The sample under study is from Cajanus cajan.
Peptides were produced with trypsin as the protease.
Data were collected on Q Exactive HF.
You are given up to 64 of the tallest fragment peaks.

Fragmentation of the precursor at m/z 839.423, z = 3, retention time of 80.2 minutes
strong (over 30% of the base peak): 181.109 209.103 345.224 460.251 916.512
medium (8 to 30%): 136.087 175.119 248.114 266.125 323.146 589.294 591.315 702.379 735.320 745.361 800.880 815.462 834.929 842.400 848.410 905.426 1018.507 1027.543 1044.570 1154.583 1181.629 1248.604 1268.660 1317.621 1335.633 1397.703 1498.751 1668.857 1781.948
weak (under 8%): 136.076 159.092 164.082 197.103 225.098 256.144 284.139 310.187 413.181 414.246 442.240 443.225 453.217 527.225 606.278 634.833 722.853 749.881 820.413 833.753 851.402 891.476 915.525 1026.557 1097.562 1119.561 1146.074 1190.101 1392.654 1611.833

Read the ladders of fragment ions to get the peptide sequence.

Charge 3+ and m/z 839.423 put the neutral mass of the precursor at 2515.247 Da.

y ions, from the C-terminus, starting at water plus a proton (19.018):
y1 175.119: +156.101 = R
y3 345.224: +170.105 = perhaps A + V, or G + L/I (order unknown)
y4 460.251: +115.027 = a mass that would fit D
y5 589.294: +129.043 = E
y6 702.379: +113.085 = L/I
y7 815.462: +113.083 = L/I
y8 916.512: +101.050 = T
y9 1044.570: +128.058 = Q
y10 1181.629: +137.059 = H
y11 1268.660: +87.031 = S
y12 1397.703: +129.043 = E
y13 1498.751: +101.048 = T
y14 1611.833: +113.082 = L/I
y15 1668.857: +57.024 = G
y16 1781.948: +113.091 = L/I
MH+ - last y ion: 734.31 = a stretch that the mass alone does not identify

For the b series, read from the N-terminus and start from a proton (1.007):
b2 209.103: +208.096 = perhaps A + H (order unknown)
b3 266.125: +57.022 = G
b4 323.146: +57.021 = G
b6 606.278: +283.132 = perhaps P + W (order unknown)
b7 735.320: +129.042 = E
b8 848.410: +113.090 = L/I
b9 905.426: +57.016 = G
b10 1018.507: +113.081 = L/I
b11 1119.561: +101.054 = T
b12 1248.604: +129.043 = E
b13 1335.633: +87.029 = S

Combined: [208.096]GG[283.132]ELGLTESHQTLLE[115.027][170.105]R. These steps give only the mass of each gap. L is written for L/I.

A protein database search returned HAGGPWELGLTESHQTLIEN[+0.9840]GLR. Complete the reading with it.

208.096 Da is HA, whose residues add up to 208.096.
283.132 Da is PW, whose residues add up to 283.132.
115.027 Da is N[+0.9840], whose residues add up to 115.027.
170.105 Da is GL, whose residues add up to 170.106.
The whole peptide comes to 2515.246 Da, against 2515.247 measured.

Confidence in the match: 99%
Peaks accounted for:
345.22,y3
209.10,b2
916.51,y8
181.11,a2
460.25,y4
1044.57,y9
589.29,y5
735.32,b7
248.11,b3-H2O
1668.86,y15
905.43,b9
175.12,y1
702.38,y6
815.46,y7
1181.63,y10
1498.75,y13
1268.66,y11
323.15,b4
1027.54,y9-NH3
1335.63,b13
1397.70,y12
1317.62,b13-H2O
1018.51,b10
266.13,b3
848.41,b8
842.40,b16-H2O++
1781.95,y16
1154.58,y21++
800.88,b15++
1248.60,b12
591.32,y10++
834.93,y15++
891.48,y16++
225.10,int(SH)
453.22,b9++
833.75,precursor-NH3+++
606.28,b6
851.40,b16++
442.24,y4-H2O
256.14,int(PW-CO)
413.18,int(PWE)
1611.83,y14
1026.56,y9-H2O
634.83,y11++
820.41,a8
284.14,int(PW)
1146.07,y21-NH3++
1190.10,y22++
159.09,immonium W
1119.56,b11
443.23,y4-NH3
197.10,int(SH-CO)
749.88,y13++
1097.56,y19++